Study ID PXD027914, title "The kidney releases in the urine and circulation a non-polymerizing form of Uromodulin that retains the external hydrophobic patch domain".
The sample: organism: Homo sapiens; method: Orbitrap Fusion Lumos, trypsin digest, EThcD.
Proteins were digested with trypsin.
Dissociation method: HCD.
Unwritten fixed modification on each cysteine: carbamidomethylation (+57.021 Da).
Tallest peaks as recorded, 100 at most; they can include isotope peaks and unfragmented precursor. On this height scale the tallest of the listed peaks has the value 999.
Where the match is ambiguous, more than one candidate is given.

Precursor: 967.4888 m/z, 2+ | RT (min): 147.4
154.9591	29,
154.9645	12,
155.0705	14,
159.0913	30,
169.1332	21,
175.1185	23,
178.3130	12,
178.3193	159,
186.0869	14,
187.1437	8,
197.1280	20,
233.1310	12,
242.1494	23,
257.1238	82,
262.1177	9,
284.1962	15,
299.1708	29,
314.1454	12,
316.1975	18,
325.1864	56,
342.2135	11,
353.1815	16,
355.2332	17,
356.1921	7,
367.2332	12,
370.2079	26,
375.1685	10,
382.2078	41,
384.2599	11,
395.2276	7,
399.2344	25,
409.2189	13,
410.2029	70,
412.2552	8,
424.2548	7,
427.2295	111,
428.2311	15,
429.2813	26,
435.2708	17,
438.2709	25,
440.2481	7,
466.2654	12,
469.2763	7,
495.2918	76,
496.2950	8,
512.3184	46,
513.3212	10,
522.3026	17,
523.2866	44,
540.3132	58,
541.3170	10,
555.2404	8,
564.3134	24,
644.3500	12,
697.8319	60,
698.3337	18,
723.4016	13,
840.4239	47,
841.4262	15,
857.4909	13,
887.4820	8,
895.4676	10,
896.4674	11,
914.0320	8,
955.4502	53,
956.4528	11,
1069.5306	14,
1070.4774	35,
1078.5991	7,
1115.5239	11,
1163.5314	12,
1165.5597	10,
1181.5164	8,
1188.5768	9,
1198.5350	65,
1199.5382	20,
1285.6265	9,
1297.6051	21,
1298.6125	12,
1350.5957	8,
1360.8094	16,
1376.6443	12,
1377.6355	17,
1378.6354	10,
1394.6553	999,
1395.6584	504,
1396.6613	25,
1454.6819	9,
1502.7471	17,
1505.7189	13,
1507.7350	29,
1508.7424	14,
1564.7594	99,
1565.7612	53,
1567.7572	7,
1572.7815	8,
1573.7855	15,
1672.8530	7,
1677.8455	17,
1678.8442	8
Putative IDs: {"AGQLGIPVQDDFEEFLR": "99%"}
PTMs: none; Chemical formula: C87H132N22O28; Calculated mass: 1932.9581 Da; Precursor error: +2.5 ppm; Explained intensity: 79%; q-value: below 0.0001; Order not shown by the fragments: A1-Q3, F12-E13, F15-L16
Peaks accounted for:
175.1185 → y1
435.2708 → y3
564.3134 → y4
840.4239 → y6
955.4502 → y7
1070.4774 → y8
1198.5350 → y9
1297.6051 → y10
1394.6553 → y11
697.8319 → y11^2
1507.7350 → y12
1564.7594 → y13
1677.8455 → y14
257.1238 → b3
370.2079 → b4
427.2295 → b5
540.3132 → b6
1181.5164 → y9-NH3
1376.6443 → y11-H2O
1377.6355 → y11-NH3
353.1815 → b4-NH3
409.2189 → b5-H2O
410.2029 → b5-NH3
522.3026 → b6-H2O
523.2866 → b6-NH3
342.2135 → a4
399.2344 → a5
512.3184 → a6
169.1332 → internal PV-CO
186.0869 → internal GQ
197.1280 → internal PV
242.1494 → internal QL
284.1962 → internal LGI
299.1708 → internal GQL
325.1864 → internal PVQ
356.1921 → internal GQLG
367.2332 → internal GIPV
412.2552 → internal QLGI
438.2709 → internal IPVQ
555.2404 → internal PVQDD
428.2311 → b5 iso1
513.3212 → a6 iso1
541.3170 → b6 iso1
698.3337 → y11^2 iso1
841.4262 → y6 iso1
956.4528 → y7 iso1
1199.5382 → y9 iso1
1298.6125 → y10 iso1
1378.6354 → y11-NH3 iso1
1395.6584 → y11 iso1
1396.6613 → y11 iso2
1508.7424 → y12 iso1
1565.7612 → y13 iso1
1678.8442 → y14 iso1